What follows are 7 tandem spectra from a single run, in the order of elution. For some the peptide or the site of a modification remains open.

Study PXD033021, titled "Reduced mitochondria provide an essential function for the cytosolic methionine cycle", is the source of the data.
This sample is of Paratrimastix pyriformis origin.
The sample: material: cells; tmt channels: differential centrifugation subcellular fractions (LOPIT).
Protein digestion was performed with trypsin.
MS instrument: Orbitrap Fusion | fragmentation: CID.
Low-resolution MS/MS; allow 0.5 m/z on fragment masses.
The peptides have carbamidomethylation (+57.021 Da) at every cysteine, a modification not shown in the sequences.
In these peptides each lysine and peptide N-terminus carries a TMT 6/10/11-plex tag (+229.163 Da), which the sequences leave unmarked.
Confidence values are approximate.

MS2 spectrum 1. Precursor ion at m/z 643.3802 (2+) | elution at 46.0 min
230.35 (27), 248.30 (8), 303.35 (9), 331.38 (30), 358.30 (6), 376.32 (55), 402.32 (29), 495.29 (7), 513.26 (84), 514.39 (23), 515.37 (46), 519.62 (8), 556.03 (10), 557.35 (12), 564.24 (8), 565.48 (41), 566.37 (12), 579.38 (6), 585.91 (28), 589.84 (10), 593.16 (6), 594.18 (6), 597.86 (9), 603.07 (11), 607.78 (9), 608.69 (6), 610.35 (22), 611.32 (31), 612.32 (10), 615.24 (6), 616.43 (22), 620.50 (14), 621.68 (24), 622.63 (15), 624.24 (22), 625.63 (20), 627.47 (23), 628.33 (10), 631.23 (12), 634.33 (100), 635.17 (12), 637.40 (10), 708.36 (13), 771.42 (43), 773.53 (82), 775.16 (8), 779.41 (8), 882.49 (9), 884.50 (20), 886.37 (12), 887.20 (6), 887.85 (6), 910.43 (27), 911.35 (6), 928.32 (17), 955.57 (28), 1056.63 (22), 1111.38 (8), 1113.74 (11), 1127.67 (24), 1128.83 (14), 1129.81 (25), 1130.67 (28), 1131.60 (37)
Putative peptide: TALEEHK
Confidence: 0.60
Ion assignments:
a1	303.35
b1	331.38
y1-H2O	358.30
y1	376.32
b2	402.32
y2-H2O	495.29
y2	513.26
y2 iso1	514.39
b3	515.37
a4	616.43
parent-H2O++	634.33
y4	771.42
b5	773.53
a6	882.49
y5	884.50
b6	910.43
b6 iso1	911.35
y6	955.57

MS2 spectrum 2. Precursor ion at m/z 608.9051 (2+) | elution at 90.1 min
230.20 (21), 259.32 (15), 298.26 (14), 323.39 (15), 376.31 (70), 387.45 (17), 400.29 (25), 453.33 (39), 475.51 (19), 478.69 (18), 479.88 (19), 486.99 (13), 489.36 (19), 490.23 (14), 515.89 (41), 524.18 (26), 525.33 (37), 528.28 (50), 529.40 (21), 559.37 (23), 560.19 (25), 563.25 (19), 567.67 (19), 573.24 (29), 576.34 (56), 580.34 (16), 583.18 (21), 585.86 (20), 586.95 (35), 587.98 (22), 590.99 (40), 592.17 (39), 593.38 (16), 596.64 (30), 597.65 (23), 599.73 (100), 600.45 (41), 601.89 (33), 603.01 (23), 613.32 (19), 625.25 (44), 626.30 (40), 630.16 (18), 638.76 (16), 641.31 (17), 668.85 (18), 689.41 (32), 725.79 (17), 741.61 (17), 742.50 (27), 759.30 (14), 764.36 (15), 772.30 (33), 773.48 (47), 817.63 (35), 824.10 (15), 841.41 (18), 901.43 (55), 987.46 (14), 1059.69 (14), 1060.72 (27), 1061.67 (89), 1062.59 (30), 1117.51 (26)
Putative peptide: GLQLTVK
Confidence: 0.70
Ion assignments:
a1	259.32
y1	376.31
b2	400.29
b3	528.28
b3 iso1	529.40
y3-NH3	559.37
y3	576.34
parent-H2O++	599.73
b4	641.31
y4	689.41
b5	742.50
y5	817.63
b6	841.41

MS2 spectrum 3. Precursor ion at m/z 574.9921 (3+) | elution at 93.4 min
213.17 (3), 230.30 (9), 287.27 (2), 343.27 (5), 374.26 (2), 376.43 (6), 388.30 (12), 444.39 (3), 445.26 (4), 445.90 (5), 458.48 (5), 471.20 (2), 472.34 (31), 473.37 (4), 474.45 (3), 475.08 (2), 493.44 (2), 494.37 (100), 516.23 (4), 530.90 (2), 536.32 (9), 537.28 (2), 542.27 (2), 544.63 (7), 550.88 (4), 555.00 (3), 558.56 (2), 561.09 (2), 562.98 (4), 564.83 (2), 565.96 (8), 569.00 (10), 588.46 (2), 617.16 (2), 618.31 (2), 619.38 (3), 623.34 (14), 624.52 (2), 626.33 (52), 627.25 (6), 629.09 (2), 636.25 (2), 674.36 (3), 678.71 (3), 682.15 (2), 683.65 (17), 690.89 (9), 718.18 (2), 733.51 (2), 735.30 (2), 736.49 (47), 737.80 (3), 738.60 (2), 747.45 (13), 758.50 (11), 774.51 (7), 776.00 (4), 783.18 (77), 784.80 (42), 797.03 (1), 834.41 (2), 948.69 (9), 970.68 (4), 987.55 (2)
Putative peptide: LEFRPDLSCK
Confidence: 0.98
Matched intensity: 58% | Residues the ladder does not order: P5-D6
Ion assignments:
b1	343.27
y1	376.43
b4++	388.30
a2	444.39
b2	472.34
b2 iso1	473.37
b6++	494.37
y2	536.32
y2 iso1	537.28
b7++	550.88
parent-H2O+++	569.00
b3	619.38
y3	623.34
y3 iso1	624.52
y8++	626.33
b9++	674.36
y9++	690.89
y4	736.49
a4	747.45
b4-NH3	758.50
y6	948.69
b6	987.55

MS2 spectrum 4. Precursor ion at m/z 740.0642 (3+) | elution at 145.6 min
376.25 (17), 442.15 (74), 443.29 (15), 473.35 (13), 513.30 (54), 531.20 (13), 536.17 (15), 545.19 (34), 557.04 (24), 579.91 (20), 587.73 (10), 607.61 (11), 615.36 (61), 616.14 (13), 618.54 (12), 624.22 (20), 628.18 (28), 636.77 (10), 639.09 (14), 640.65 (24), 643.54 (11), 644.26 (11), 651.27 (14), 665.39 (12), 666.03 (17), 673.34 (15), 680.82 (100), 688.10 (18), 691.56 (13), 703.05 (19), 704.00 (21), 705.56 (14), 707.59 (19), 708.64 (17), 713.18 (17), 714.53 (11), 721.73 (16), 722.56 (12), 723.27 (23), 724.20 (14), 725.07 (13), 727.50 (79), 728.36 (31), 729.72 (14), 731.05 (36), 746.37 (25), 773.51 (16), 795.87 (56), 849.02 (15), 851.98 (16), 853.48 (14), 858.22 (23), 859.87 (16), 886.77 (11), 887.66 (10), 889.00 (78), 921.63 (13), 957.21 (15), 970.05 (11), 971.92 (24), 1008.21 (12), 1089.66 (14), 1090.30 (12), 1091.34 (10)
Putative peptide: LAVSECSISALMVDAPGLR
Confidence: 0.98
Matched intensity: 47% | Residues the ladder does not order: L1-C6, S7-A10, D14-A15, P16-R19
Ion assignments:
y4	442.15
y4 iso1	443.29
y5 or b3	513.30
b10-H2O++	615.36
b10++	624.22
y6	628.18
y13++	665.39
b11++	680.82
y7	727.50
y7 iso1	728.36
b12++	746.37
b13++	795.87
y16++ or b14++	853.48
y8	858.22
b15++	889.00

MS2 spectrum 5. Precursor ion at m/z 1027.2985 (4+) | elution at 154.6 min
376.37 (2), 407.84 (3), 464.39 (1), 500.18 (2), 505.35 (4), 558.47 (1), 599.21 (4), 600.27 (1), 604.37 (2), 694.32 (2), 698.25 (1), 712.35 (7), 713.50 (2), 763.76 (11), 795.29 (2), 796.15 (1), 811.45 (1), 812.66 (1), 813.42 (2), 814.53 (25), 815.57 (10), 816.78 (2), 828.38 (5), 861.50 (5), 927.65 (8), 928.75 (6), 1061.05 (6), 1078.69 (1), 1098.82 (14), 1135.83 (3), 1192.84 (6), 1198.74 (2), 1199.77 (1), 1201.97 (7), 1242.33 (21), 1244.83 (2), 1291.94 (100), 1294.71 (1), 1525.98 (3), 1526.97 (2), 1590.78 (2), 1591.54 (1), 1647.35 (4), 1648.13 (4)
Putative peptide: ACPAGFQTAPFVQDHGQLDIVVPTEGDVLPLVEK
Confidence: 0.90
Matched intensity: 27% | Residues the ladder does not order: A1-D19, I20-V22, P23-E25, G26-V28, P30-L31, E33-K34
Ion assignments:
y5++	407.84
y2	505.35
y3	604.37
y12++	763.76
y5	814.53
y5 iso1	815.57
y6	927.65
y6 iso1	928.75
b19++	1135.83
y9	1198.74
y9 iso1	1199.77
y12	1525.98
y12 iso1	1526.97

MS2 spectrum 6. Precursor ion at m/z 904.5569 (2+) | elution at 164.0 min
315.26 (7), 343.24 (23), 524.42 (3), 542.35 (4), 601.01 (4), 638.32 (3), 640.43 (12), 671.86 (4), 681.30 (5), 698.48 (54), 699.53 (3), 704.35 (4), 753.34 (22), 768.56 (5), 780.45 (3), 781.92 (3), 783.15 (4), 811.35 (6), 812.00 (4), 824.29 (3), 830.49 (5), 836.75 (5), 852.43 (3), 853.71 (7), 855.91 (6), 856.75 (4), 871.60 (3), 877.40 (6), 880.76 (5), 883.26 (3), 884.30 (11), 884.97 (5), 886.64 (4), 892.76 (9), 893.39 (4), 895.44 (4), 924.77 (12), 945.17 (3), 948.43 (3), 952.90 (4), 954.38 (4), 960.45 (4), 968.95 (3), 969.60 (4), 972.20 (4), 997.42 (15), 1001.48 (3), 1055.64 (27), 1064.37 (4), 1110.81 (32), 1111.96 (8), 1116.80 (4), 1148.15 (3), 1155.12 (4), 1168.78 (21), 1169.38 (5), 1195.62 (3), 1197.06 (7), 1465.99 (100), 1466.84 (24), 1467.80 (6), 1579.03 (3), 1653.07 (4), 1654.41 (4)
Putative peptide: LPSLLMLIPQQVAR
Confidence: 0.98
Matched intensity: 66% | Residues the ladder does not order: P2-L4, P9-R14
Ion assignments:
a1	315.26
b1	343.24
b4	640.43
y6-NH3	681.30
y6	698.48
y6 iso1	699.53
b5	753.34
y7	811.35
b6	884.30
y8	924.77
b7	997.42
y9	1055.64
b8	1110.81
b8 iso1	1111.96
y10	1168.78
y13	1465.99
y13 iso1	1466.84

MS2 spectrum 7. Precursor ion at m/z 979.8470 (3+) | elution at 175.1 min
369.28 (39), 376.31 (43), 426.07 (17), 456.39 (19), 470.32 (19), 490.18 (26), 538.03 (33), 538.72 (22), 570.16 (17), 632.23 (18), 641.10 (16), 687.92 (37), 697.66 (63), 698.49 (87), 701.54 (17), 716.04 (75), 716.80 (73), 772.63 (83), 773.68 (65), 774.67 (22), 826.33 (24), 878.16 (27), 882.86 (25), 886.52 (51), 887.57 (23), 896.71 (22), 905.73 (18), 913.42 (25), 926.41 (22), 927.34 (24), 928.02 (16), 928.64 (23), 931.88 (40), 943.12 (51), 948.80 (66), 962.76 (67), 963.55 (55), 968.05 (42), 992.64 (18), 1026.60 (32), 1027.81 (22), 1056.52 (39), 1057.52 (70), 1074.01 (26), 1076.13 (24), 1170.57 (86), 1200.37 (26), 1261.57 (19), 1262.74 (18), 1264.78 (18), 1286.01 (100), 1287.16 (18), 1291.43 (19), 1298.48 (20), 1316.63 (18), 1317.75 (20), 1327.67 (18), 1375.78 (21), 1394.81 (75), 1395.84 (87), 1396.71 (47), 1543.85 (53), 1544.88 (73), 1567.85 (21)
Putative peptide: EMPLGAVFADLGLPDGADIEVQTPPR
Confidence: 0.90
Matched intensity: 21% | Residues the ladder does not order: E1-M2, P3-L13, P14-I19, P24-R26
Ion assignments:
y3	369.28
y4	470.32
b2	490.18
y6	697.66
b13++	772.63
y7	826.33
b19++	1056.52
b21++	1170.57
y13	1394.81
b13	1543.85